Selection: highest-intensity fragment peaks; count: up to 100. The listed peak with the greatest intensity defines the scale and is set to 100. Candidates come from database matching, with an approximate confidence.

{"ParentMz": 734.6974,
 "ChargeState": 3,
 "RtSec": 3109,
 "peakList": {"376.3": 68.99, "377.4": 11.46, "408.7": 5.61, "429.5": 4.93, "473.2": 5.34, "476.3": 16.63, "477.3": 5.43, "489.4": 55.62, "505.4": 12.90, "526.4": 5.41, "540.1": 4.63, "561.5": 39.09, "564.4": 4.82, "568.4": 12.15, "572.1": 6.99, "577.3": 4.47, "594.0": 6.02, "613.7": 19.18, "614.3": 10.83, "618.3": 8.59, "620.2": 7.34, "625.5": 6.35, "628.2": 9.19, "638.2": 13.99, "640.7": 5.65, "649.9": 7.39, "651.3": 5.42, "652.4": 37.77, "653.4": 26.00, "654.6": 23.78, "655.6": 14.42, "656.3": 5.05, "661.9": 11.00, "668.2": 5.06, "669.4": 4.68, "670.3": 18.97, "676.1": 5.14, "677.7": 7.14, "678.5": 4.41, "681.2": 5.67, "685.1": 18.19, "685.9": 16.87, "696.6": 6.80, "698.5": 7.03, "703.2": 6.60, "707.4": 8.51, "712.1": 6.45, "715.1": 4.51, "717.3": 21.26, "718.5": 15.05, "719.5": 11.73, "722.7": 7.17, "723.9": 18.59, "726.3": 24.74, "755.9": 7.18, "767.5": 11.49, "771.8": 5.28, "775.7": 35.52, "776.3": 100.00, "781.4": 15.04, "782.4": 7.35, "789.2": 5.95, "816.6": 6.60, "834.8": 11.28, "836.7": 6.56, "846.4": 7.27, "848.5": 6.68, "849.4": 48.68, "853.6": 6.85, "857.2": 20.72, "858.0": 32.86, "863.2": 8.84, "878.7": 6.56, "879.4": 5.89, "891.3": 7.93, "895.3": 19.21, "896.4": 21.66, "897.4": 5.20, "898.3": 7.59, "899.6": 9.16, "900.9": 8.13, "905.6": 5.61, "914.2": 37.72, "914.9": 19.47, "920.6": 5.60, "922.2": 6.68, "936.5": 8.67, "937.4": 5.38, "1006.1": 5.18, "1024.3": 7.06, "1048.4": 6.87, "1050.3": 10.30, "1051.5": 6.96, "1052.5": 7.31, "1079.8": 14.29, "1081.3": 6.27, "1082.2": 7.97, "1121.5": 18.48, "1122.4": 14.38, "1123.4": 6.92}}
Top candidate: [TMT6plex]-ESTEMENAWNEYLK[TMT6plex]
Confidence: very high
Modifications: a TMT 6/10/11-plex tag on the N-terminus and a TMT 6/10/11-plex tag on K14
Calculated monoisotopic mass: 2201.0716 Da
Precursor error: -0.6 ppm
Intensity explained: 33%
Neutral mass: 2201.070 Da
Order not fixed by the main ion series: E1-M5, W9-N10
Peak annotations:
376.3: y1
489.4: y2
652.4: y3
781.4: y4
698.5: y9^2
936.5: b6
1050.3: b7
1121.5: b8
561.5: b8^2
776.3: b11^2
914.2: b13^2
377.4: y1 M+1
782.4: y4 M+1
937.4: b6 M+1
1051.5: b7 M+1
1122.4: b8 M+1

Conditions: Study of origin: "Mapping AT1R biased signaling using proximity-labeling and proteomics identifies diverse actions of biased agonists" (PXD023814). The sample analysed here came from Homo sapiens. Conditions of this sample: material: cells (streptavidin-enriched proximity-labeled proteins); genotype: doxycycline-inducible AT1R-APEX overexpression; extract: biotin-streptavidin enrichment; method: TMT multiplexed labeling, Orbitrap. Peptides were generated by digestion with trypsin. These are CID spectra. Low-resolution MS/MS; allow 0.5 m/z on fragment masses.